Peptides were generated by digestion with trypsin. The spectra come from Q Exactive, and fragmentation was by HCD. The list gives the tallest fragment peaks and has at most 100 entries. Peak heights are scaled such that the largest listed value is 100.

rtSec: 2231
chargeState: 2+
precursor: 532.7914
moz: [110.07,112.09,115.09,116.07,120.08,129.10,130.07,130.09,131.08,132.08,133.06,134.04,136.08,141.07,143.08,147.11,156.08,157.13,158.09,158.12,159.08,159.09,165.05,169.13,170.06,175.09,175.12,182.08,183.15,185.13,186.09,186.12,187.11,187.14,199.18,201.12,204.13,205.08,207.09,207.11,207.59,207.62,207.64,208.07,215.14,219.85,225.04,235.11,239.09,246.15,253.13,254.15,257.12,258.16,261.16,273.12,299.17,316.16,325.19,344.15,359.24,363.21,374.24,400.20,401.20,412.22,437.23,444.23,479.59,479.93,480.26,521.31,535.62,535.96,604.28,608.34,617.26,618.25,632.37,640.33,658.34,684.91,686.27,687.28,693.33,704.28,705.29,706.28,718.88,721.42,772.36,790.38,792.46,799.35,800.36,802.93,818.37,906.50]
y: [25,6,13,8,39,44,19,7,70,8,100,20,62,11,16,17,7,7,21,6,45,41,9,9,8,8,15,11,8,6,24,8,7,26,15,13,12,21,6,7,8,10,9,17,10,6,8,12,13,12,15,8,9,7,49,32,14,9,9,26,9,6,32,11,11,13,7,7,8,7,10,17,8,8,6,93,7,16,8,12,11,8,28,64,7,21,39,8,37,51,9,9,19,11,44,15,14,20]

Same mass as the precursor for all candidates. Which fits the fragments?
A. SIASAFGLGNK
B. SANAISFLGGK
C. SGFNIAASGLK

B, that is, SANAISFLGGK.

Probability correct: 0.99
Annotation:
120.08: Imm-F
129.10: y1-H2O
130.09: y1-NH3
131.08: a2
141.07: b2-H2O
147.11: y1
159.08: b2
186.12: y2-H2O
187.11: y2-NH3
204.13: y2
257.12: int(ANA)
261.16: y3
273.12: b3
299.17: int(NAI)
316.16: a4
344.15: b4
374.24: y4
480.26: y10-H2O^2
521.31: y5
608.34: y6
721.42: y7
792.46: y8
906.50: y9